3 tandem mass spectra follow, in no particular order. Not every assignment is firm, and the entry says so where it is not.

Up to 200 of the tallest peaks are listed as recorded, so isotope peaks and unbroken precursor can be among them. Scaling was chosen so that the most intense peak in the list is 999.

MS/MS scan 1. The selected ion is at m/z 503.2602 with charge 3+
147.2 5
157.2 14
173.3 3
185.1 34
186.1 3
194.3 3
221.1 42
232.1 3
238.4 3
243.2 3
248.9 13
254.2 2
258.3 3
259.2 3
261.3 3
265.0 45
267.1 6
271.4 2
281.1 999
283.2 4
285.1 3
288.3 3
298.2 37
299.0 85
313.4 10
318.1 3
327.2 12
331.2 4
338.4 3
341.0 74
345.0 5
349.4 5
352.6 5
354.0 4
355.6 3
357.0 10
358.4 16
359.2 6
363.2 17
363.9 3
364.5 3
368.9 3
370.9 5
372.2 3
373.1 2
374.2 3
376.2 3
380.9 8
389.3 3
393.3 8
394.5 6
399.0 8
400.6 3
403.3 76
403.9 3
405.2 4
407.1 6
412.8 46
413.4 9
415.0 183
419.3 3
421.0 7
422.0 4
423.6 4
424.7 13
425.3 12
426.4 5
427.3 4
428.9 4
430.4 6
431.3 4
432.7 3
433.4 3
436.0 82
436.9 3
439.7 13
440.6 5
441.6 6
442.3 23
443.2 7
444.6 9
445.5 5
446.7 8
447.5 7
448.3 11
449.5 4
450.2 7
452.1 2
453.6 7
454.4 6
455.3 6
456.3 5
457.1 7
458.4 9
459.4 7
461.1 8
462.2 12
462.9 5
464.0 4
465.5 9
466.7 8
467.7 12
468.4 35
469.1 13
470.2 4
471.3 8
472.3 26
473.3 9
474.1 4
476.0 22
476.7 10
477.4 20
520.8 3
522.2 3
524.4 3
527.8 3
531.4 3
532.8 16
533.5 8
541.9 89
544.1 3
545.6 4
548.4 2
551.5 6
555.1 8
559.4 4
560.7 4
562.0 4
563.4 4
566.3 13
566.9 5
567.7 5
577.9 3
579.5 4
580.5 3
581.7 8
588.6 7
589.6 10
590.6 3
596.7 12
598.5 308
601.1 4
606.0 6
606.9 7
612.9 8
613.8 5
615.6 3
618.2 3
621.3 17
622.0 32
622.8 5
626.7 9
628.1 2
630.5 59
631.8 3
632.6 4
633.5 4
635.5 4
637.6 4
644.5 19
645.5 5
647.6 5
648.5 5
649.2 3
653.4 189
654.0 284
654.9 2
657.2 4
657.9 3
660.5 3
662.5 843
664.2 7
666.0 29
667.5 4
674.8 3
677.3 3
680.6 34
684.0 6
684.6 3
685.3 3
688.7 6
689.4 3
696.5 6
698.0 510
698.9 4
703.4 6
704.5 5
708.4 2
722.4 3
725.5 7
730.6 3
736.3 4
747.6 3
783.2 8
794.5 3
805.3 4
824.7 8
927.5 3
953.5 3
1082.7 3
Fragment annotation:
299.0 → y5^2+
412.8 → y7^2+
477.4 → y8^2+
541.9 → y9^2+
598.5 → y10^2+
662.5 → y11^2+
442.3 → y11^3+
698.0 → y12^2+
185.1 → b2
653.4 → y11-H2O^2+
436.0 → y11-H2O^3+
Proposed peptide: IAQLEEVKQ[Deamidated]SSM[Oxidation]K 90%

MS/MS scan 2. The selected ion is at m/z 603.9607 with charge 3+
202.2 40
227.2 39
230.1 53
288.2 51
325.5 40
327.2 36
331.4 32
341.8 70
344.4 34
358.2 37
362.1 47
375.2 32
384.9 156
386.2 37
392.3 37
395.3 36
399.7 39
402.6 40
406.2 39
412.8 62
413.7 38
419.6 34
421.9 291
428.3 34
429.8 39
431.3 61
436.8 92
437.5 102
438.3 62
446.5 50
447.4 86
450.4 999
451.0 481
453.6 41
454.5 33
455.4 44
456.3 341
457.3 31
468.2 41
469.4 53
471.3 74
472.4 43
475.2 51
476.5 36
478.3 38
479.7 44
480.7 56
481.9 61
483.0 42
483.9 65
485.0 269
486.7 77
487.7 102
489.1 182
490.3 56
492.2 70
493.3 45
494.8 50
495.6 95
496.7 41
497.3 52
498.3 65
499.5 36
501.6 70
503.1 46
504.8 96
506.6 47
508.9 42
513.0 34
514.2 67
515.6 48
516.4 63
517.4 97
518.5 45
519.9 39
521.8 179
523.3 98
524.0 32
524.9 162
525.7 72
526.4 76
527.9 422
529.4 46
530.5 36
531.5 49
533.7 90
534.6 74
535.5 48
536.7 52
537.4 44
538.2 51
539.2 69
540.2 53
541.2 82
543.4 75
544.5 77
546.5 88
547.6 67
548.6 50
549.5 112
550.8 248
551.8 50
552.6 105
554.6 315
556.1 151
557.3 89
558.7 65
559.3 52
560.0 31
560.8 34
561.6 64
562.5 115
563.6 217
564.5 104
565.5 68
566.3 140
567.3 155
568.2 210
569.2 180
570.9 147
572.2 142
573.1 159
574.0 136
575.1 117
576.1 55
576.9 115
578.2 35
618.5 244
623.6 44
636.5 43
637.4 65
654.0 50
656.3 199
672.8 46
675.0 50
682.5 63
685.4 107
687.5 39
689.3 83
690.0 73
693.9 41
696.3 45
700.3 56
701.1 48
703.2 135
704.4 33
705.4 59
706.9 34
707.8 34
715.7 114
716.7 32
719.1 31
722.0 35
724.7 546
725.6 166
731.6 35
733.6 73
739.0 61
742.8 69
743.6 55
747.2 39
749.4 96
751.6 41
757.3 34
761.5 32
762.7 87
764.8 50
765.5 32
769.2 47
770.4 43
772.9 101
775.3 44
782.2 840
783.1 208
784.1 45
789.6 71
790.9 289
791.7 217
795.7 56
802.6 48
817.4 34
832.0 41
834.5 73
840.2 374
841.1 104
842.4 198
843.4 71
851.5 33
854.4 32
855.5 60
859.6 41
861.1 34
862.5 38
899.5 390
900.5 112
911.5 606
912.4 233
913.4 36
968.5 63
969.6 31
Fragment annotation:
703.2 → y5
899.5 → y7
450.4 → y7^2+
563.6 → y9^2+
790.9 → y13^2+
527.9 → y13^3+
327.2 → b4
428.3 → b5
911.5 → b9
456.3 → b9^2+
504.8 → b10^2+
554.6 → b11^2+
840.2 → b15^2+
685.4 → b7 or y5-H2O
704.4 → y5 13C
900.5 → y7 13C
912.4 → b9 13C
Proposed peptide: GGDPTKEPEPVVH[Carbamidomethyl]YDI 65% / GGDPTKEPEPVVHYD[Carbamidomethyl]I 5%
Localization is not certain.

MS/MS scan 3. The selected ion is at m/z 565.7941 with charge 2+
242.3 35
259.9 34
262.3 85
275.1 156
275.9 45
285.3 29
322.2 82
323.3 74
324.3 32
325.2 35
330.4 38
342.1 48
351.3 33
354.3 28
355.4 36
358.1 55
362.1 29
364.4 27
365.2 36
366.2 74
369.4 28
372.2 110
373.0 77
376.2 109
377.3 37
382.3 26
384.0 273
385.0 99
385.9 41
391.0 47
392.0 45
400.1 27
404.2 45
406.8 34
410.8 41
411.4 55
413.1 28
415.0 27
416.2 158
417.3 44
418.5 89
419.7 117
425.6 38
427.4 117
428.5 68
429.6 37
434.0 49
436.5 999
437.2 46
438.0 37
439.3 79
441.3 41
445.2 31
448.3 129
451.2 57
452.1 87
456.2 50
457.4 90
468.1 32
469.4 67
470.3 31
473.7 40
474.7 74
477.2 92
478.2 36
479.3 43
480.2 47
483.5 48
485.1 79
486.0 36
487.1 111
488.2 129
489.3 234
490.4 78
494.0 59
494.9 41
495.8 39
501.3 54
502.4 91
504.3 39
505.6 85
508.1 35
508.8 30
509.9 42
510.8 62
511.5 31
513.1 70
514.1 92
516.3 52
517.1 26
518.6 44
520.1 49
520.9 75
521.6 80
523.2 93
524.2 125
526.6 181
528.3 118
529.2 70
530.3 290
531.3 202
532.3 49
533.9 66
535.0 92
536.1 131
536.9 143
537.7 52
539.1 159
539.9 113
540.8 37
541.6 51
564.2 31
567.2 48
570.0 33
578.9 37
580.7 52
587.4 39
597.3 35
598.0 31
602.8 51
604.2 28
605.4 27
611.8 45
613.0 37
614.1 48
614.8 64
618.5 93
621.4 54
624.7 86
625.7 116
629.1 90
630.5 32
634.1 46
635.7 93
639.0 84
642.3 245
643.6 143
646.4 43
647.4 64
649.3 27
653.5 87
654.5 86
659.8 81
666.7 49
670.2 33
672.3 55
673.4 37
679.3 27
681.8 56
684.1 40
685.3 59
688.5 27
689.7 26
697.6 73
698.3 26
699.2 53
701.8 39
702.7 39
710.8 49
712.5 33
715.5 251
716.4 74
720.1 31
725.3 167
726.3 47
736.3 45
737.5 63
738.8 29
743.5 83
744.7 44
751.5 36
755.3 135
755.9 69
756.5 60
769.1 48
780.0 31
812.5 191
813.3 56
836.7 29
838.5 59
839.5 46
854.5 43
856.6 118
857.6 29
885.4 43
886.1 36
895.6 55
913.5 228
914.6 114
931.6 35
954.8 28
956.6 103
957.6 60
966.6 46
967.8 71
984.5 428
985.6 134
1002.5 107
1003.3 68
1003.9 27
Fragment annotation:
275.1 → y3
376.2 → y4
489.3 → y5
715.5 → y7
436.5 → y8^2+
416.2 → b3
642.3 → b5
913.5 → b8
984.5 → b9
377.3 → y4 13C
417.3 → b3 13C
490.4 → y5 13C
716.4 → y7 13C
914.6 → b8 13C
985.6 → b9 13C
Proposed peptide: [Carbamidomethyl]-SDRPELTGAK 85%

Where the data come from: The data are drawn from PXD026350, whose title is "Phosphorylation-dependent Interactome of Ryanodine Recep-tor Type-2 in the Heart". Organism of origin: Mus musculus. Experimental condition: material: heart ventricle lysate; treatment: no antibody (beads only). Proteins were digested with trypsin. Instrument: LTQ Orbitrap Discovery (fragmentation by CID). Fragments were measured at unit resolution, so match them within 0.5 m/z.